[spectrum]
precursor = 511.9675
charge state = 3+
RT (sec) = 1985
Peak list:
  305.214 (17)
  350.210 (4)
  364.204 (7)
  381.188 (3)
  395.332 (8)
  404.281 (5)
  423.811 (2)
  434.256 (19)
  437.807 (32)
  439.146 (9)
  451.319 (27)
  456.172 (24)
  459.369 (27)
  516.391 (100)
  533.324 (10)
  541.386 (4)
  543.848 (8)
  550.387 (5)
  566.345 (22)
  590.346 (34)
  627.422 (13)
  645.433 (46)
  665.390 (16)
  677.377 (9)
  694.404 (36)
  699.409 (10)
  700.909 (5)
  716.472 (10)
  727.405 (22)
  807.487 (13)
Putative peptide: [TMTpro]-VEGHIQDK[TMTpro], probability 99%
Formula: C55[13C]14H114N14[15N]4O20
Monoisotopic mass: 1532.8808 Da
Mass error: -0.1 ppm
Intensity explained: 39%
Cleavages seen: 7 of 7
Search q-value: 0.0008
Source protein: Oxysterol-binding protein-related protein 2 (OSBPL2, Q9H1P3)
Organism: Homo sapiens
Neutral mass: 1532.881 Da
Peak annotations: 305.21 intact tag | 364.20 b4 2+ | 404.28 b1 | 451.32 y1 | 533.32 b2 | 566.35 y2 | 590.35 b3 | 677.38 y3-NH3 | 694.40 y3 | 699.41 a4 | 727.41 b4 | 807.49 y4

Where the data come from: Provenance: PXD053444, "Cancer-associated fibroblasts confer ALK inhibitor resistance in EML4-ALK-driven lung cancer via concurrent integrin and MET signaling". The sample under study is from Homo sapiens. Proteins were digested with trypsin. MS/MS acquired on Q Exactive.